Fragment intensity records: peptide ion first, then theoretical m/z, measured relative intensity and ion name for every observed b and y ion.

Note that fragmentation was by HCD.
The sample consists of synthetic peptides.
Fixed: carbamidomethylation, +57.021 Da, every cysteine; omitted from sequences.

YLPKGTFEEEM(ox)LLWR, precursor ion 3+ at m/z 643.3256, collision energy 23
Mz=826.411 | i=999 | label=y13 2+
Mz=277.155 | i=269 | label=b2
Mz=361.198 | i=248 | label=y2
Mz=474.282 | i=193 | label=y3
Mz=671.305 | i=151 | label=b11 2+
Mz=734.402 | i=142 | label=y5
Mz=587.366 | i=138 | label=y4
Mz=863.444 | i=90 | label=y6
Mz=175.119 | i=84 | label=y1
Mz=727.847 | i=78 | label=b12 2+
Mz=1065.525 | i=63 | label=b9
Mz=597.787 | i=58 | label=b10 2+
Mz=992.487 | i=57 | label=y7
Mz=936.483 | i=53 | label=b8
Mz=784.389 | i=52 | label=b13 2+
Mz=367.705 | i=51 | label=y5 2+
Mz=713.837 | i=44 | label=y11 2+
Mz=432.226 | i=42 | label=y6 2+
Mz=882.953 | i=28 | label=y14 2+
Mz=1194.568 | i=25 | label=b10
Mz=877.429 | i=14 | label=b14 2+
Mz=807.440 | i=13 | label=b7
Mz=1341.603 | i=10 | label=b11
Mz=496.747 | i=8 | label=y7 2+

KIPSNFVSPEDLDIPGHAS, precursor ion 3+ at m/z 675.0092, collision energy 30
Mz=468.220 | i=999 | label=y5
Mz=873.483 | i=229 | label=b8
Mz=575.772 | i=228 | label=y11 2+
Mz=581.304 | i=198 | label=y6
Mz=696.331 | i=197 | label=y7
Mz=687.382 | i=144 | label=b6
Mz=786.451 | i=142 | label=b7
Mz=242.186 | i=128 | label=b2
Mz=314.146 | i=108 | label=y3
Mz=924.442 | i=92 | label=y9
Mz=1214.605 | i=81 | label=b11
Mz=809.415 | i=71 | label=y8
Mz=540.314 | i=67 | label=b5
Mz=106.050 | i=67 | label=y1
Mz=619.288 | i=65 | label=y12 2+
Mz=371.167 | i=60 | label=y4
Mz=1150.537 | i=59 | label=y11
Mz=234.614 | i=36 | label=y5 2+
Mz=344.195 | i=32 | label=b6 2+
Mz=721.862 | i=31 | label=b13 2+
Mz=437.245 | i=30 | label=b8 2+
Mz=1099.578 | i=29 | label=b10
Mz=1237.570 | i=28 | label=y12
Mz=177.087 | i=23 | label=y2
Mz=1053.485 | i=23 | label=y10
Mz=393.729 | i=19 | label=b7 2+
Mz=607.806 | i=18 | label=b11 2+
Mz=291.156 | i=16 | label=y6 2+
Mz=664.348 | i=14 | label=b12 2+
Mz=339.239 | i=12 | label=b3

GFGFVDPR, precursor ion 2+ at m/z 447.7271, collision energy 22
Mz=272.172 | i=999 | label=y2
Mz=690.357 | i=998 | label=y6
Mz=205.097 | i=330 | label=b2
Mz=486.267 | i=319 | label=y4
Mz=262.119 | i=176 | label=b3
Mz=633.336 | i=145 | label=y5
Mz=409.187 | i=99 | label=b4
Mz=387.199 | i=93 | label=y3
Mz=623.282 | i=55 | label=b6
Mz=508.255 | i=38 | label=b5
Mz=345.682 | i=35 | label=y6 2+
Mz=419.216 | i=29 | label=y7 2+
Mz=317.171 | i=26 | label=y5 2+
Mz=175.119 | i=5 | label=y1

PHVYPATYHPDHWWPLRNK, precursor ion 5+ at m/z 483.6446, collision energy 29
Mz=627.394 | i=999 | label=y5
Mz=235.119 | i=926 | label=b2
Mz=497.251 | i=813 | label=b4
Mz=334.187 | i=472 | label=b3
Mz=583.958 | i=368 | label=y13 3+
Mz=674.849 | i=368 | label=y10 2+
Mz=639.988 | i=252 | label=y15 3+
Mz=607.638 | i=214 | label=y14 3+
Mz=314.200 | i=201 | label=y5 2+
Mz=813.473 | i=183 | label=y6
Mz=495.921 | i=150 | label=y11 3+
Mz=450.235 | i=131 | label=y10 3+
Mz=297.655 | i=127 | label=b5 2+
Mz=500.280 | i=120 | label=y7 2+
Mz=665.341 | i=114 | label=b6
Mz=743.379 | i=112 | label=y11 2+
Mz=550.276 | i=110 | label=y12 3+
Mz=568.809 | i=105 | label=y8 2+
Mz=626.323 | i=97 | label=y9 2+
Mz=147.113 | i=77 | label=y1
Mz=875.434 | i=76 | label=y13 2+
Mz=407.240 | i=67 | label=y6 2+
Mz=249.129 | i=63 | label=b4 2+
Mz=530.341 | i=61 | label=y4
Mz=708.328 | i=58 | label=b12 2+
Mz=910.953 | i=55 | label=y14 2+
Mz=766.388 | i=53 | label=b7
Mz=694.343 | i=47 | label=y16 3+
Mz=379.542 | i=45 | label=y8 3+
Mz=824.910 | i=44 | label=y12 2+
Mz=594.303 | i=41 | label=b5
Mz=417.257 | i=29 | label=y3
Mz=261.156 | i=27 | label=y2

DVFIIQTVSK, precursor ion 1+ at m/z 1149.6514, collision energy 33
Mz=362.171 | i=999 | label=b3
Mz=475.255 | i=750 | label=b4
Mz=588.339 | i=222 | label=b5
Mz=562.320 | i=194 | label=y5
Mz=434.261 | i=192 | label=y4
Mz=675.404 | i=184 | label=y6
Mz=215.103 | i=158 | label=b2
Mz=234.145 | i=90 | label=y2
Mz=817.445 | i=75 | label=b7
Mz=333.213 | i=51 | label=y3
Mz=788.488 | i=37 | label=y7
Mz=935.556 | i=33 | label=y8
Mz=716.398 | i=30 | label=b6
Mz=147.113 | i=16 | label=y1
Mz=1034.625 | i=7 | label=y9
Mz=916.514 | i=6 | label=b8

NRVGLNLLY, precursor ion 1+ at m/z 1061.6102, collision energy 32
Mz=880.536 | i=999 | label=b8
Mz=271.151 | i=703 | label=b2
Mz=654.368 | i=540 | label=b6
Mz=767.452 | i=528 | label=b7
Mz=540.325 | i=233 | label=b5
Mz=947.567 | i=189 | label=y8
Mz=295.165 | i=126 | label=y2
Mz=427.241 | i=91 | label=b4
Mz=370.220 | i=89 | label=b3
Mz=182.081 | i=44 | label=y1

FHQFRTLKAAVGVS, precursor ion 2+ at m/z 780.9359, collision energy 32
Mz=285.135 | i=999 | label=b2
Mz=600.835 | i=437 | label=b10 2+
Mz=650.370 | i=412 | label=b11 2+
Mz=678.880 | i=382 | label=b12 2+
Mz=728.415 | i=361 | label=b13 2+
Mz=565.317 | i=350 | label=b9 2+
Mz=413.193 | i=263 | label=b3
Mz=930.494 | i=157 | label=b7
Mz=1058.589 | i=156 | label=b8
Mz=1200.664 | i=153 | label=b10
Mz=1276.737 | i=125 | label=y12
Mz=716.363 | i=119 | label=b5
Mz=529.798 | i=112 | label=b8 2+
Mz=1129.626 | i=94 | label=b9
Mz=707.402 | i=87 | label=y13 2+
Mz=465.751 | i=65 | label=b7 2+

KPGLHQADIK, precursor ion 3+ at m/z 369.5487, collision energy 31
Mz=260.197 | i=999 | label=y2
Mz=147.113 | i=870 | label=y1
Mz=489.772 | i=351 | label=y9 2+
Mz=424.225 | i=227 | label=b8 2+
Mz=711.378 | i=146 | label=y6
Mz=881.484 | i=126 | label=y8
Mz=446.261 | i=118 | label=y4
Mz=574.320 | i=98 | label=y5
Mz=356.193 | i=94 | label=y6 2+
Mz=375.224 | i=93 | label=y3
Mz=441.246 | i=84 | label=y8 2+
Mz=331.193 | i=78 | label=b6 2+
Mz=847.442 | i=53 | label=b8